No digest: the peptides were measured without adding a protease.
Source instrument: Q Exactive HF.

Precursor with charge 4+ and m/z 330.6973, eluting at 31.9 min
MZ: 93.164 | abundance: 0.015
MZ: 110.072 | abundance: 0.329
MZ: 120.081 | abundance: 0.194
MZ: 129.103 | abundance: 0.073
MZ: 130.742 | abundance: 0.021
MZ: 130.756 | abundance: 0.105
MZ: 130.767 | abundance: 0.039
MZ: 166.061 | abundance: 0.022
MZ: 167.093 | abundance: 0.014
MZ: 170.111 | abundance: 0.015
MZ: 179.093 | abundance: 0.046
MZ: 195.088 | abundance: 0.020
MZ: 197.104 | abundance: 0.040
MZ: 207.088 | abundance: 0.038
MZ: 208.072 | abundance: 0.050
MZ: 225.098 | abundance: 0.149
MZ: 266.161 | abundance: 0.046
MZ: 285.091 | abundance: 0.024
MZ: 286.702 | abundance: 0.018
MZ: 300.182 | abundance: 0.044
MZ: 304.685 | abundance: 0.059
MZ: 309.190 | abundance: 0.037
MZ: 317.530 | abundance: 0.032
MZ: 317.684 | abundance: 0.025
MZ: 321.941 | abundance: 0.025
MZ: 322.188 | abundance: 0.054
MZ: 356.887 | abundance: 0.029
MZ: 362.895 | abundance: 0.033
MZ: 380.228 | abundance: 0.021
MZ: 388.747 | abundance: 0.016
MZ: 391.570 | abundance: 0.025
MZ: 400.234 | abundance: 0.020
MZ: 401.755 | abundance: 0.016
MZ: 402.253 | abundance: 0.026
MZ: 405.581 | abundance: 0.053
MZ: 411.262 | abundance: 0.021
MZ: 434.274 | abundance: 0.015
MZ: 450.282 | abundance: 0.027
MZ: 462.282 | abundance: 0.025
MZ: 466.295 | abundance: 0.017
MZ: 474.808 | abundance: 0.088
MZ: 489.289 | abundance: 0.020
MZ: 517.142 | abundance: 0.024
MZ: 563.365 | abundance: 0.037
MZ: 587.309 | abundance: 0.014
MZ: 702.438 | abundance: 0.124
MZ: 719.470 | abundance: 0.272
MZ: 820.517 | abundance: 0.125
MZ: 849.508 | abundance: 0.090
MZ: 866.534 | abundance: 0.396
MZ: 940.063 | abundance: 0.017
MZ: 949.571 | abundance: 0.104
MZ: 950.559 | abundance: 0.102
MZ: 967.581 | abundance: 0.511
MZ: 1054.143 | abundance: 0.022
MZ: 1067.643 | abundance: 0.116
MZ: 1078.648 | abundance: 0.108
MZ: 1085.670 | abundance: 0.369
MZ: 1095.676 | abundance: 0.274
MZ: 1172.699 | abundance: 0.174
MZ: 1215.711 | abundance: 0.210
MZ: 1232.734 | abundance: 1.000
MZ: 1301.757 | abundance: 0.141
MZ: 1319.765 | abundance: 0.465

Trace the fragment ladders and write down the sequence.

Precursor at m/z 330.6973 and 4+, hence neutral mass 1318.760 Da.

Here is the y series, read from the C-terminus and starting from water plus a proton (19.018):
y2 322.188: +303.170 = a gap that could be F + R
y3 450.282: +128.094 = K
y4 563.365: +113.083 = L/I
y5 719.470: +156.105 = R
y6 866.534: +147.064 = F
y7 967.581: +101.047 = T
y8 1095.676: +128.095 = K
y9 1232.734: +137.058 = H
From the final y ion to the whole peptide (MH+): 87.03 = S

That gives SHKTFRLK<303.170>; these steps do not settle the rest. Any L could be I.

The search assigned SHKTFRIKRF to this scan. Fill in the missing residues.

RF accounts for the 303.170 gap (calc. 303.170).
Its calculated mass is 1318.762 Da, and the precursor gives 1318.760.

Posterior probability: 99%
Assignments:
110.072 imm. H
120.081 imm. F
197.104 a2
207.088 b2-H2O
225.098 b2
266.161 internal-HK
322.188 y2
450.282 y3
563.365 y4
702.438 y5-NH3
719.470 y5
849.508 y6-NH3
866.534 y6
949.571 y7-H2O
950.559 y7-NH3
967.581 y7
1078.648 y8-NH3
1095.676 y8
1215.711 y9-NH3
1232.734 y9
1319.765 p